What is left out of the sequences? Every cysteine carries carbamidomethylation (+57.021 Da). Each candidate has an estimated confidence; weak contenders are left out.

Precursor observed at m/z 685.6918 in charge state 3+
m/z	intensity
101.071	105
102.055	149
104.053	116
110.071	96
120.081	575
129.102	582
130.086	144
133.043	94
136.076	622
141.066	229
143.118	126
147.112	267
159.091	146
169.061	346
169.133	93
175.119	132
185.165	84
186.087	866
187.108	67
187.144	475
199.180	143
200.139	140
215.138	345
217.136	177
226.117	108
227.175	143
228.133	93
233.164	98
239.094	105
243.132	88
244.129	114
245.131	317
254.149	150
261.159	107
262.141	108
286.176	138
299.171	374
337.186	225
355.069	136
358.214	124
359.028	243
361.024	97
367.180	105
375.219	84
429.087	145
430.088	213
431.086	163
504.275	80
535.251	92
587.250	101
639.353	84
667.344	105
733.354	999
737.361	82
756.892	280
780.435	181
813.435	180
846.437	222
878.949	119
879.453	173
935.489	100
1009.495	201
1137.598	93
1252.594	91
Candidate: ANLMILFDKYLPTCLDK
Conf.: confident, 99%
Competing matches: n/a
Modifications: only the fixed ones; Theoretical neutral mass: 2054.0581 Da; Share of listed intensity explained: 66%; Source protein: Dynein axonemal heavy chain 17 (DNAH17, Q9UFH2); Observed mass: 2054.054 Da; Residues the ladder does not order: A1-N2, L6-D8, P12-T13
Assignments:
101.071	105	unknown
102.055	149	unknown
104.053	116	M immonium
110.071	96	unknown
120.081	575	F immonium
129.102	582	y1-H2O
130.086	144	y1-NH3
133.043	94	C(cam) immonium
136.076	622	Y immonium
141.066	229	unknown
143.118	126	unknown
147.112	267	y1
159.091	146	unknown
169.061	346	b2-NH3
169.133	93	unknown
175.119	132	unknown
185.165	84	unknown
186.087	866	b2
187.108	67	unknown
187.144	475	unknown
199.180	143	internal IL-CO
200.139	140	internal NL-CO
215.138	345	unknown
217.136	177	internal LM-CO
226.117	108	unknown
227.175	143	internal IL
228.133	93	internal NL
233.164	98	internal LF-CO
239.094	105	unknown
243.132	88	unknown
244.129	114	y2-H2O
245.131	317	internal LM
254.149	150	unknown
261.159	107	internal LF
262.141	108	y2
286.176	138	unknown
299.171	374	b3
337.186	225	unknown
355.069	136	unknown
358.214	124	internal LMI
359.028	243	unknown
361.024	97	unknown
367.180	105	y6^2+
375.219	84	y3
429.087	145	unknown
430.088	213	unknown
431.086	163	unknown
504.275	80	unknown
535.251	92	y4
587.250	101	internal PTCLD
639.353	84	b6-NH3
667.344	105	unknown
733.354	999	y6
737.361	82	unknown
756.892	280	y12^2+
780.435	181	unknown
813.435	180	y13^2+
846.437	222	y7
878.949	119	y14^2+
879.453	173	y14^2+ isotope
935.489	100	y15^2+
1009.495	201	y8
1137.598	93	y9
1252.594	91	unknown

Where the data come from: The biological material was derived from Homo sapiens. The sample: material: ejaculated spermatozoa. Cleavage enzyme: trypsin. Fragmentation type: HCD.